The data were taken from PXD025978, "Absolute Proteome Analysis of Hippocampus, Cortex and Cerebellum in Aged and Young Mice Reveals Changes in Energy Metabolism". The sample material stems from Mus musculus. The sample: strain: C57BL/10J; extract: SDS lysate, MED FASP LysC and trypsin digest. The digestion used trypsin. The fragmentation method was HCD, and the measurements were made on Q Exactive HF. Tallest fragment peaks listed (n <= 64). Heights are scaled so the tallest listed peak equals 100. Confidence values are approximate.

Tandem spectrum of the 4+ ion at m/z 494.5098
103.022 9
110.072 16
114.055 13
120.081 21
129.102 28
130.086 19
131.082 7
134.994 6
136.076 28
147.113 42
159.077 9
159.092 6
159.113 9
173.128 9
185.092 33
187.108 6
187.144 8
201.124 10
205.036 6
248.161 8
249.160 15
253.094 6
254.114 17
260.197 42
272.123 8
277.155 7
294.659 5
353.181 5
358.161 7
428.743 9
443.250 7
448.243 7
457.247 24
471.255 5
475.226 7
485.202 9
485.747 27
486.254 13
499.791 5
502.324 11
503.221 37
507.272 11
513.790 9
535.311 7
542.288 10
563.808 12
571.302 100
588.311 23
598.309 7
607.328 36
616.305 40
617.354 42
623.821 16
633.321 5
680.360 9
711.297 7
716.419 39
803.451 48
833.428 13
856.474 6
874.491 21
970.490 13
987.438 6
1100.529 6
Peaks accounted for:
- 110.072: H immonium
- 129.102: y1-H2O
- 130.086: y1-NH3
- 136.076: Y immonium
- 147.113: y1
- 260.197: y2
- 358.161: internal-LED
- 475.226: a5
- 485.747: y8²⁺
- 486.254: y4-H2O
- 503.221: b5
- 542.288: y9²⁺
- 588.311: a6
- 616.305: b6
- 617.354: y5
- 623.821: y10²⁺
- 680.360: y11²⁺
- 833.428: y7
- 970.490: y8
Possible sequences:
  DRSGSLLYLHDTLEDIK, probability 99%
Modifications: none; Explained intensity: 41%; Bond coverage: 9 of 16; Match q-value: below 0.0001; Protein match: Deubiquitinating protein VCPIP1 (Vcpip1, Q8CDG3); Protein positions: 182-198; Organism: Mus musculus; Observed mass: 1974.010 Da